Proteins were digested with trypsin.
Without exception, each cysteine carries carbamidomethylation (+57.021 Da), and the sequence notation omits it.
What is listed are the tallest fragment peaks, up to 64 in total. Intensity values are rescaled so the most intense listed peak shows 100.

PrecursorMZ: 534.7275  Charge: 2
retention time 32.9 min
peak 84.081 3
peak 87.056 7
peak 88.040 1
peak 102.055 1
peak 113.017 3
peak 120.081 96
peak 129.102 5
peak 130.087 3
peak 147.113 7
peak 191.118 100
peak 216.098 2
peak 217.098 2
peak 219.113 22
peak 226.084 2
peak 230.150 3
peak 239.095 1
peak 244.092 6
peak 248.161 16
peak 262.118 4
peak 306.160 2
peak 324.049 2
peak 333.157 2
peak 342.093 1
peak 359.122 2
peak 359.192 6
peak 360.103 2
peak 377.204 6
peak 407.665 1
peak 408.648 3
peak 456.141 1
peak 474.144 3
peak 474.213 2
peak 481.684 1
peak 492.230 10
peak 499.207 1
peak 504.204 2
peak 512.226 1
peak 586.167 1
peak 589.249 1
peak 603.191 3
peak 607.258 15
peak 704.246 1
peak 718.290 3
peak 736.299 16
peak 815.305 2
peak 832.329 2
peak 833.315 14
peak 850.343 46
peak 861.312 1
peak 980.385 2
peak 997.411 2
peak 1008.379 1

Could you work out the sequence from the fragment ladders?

Precursor m/z 534.7275 at 2+ works out to 1067.440 Da neutral mass.

The y-ion series, read from the C-terminus, with a start of 19.018 (water plus a proton):
y1 147.113: +128.095 = K
y2 248.161: +101.048 = T
y3 377.204: +129.043 = E
y4 492.230: +115.026 = D
y5 607.258: +115.028 = D
y6 736.299: +129.041 = E
y7 850.343: +114.044 = N
y8 997.411: +147.068 = F
Step from the final y ion to the whole peptide (MH+): 71.04 = A

From a start of one proton (1.007), the b ions read from the N-terminal end:
b2 219.113: +218.106 = a gap, perhaps A + F
b3 333.157: +114.044 = N

The peptide AFNEDDETK is the match, with a theoretical mass of 1067.441 Da.

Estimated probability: 99%
Marked peaks: 84.081 imm. K-NH3 | 87.056 imm. N | 88.040 imm. D | 102.055 imm. E | 120.081 imm. F | 129.102 y1-H2O | 130.087 y1-NH3 | 147.113 y1 | 191.118 a2 | 216.098 internal-NE-CO | 219.113 b2 | 226.084 internal-NE-H2O | 230.150 y2-H2O | 244.092 internal-NE | 248.161 y2 | 262.118 internal-FN | 333.157 b3 | 342.093 internal-EDD-H2O | 359.122 internal-NED | 359.192 y3-H2O | 360.103 internal-EDD | 377.204 y3 | 474.144 internal-NEDD | 492.230 y4 | 499.207 y8++ | 589.249 y5-H2O | 607.258 y5 | 718.290 y6-H2O | 736.299 y6 | 832.329 y7-H2O | 833.315 y7-NH3 | 850.343 y7 | 980.385 y8-NH3 | 997.411 y8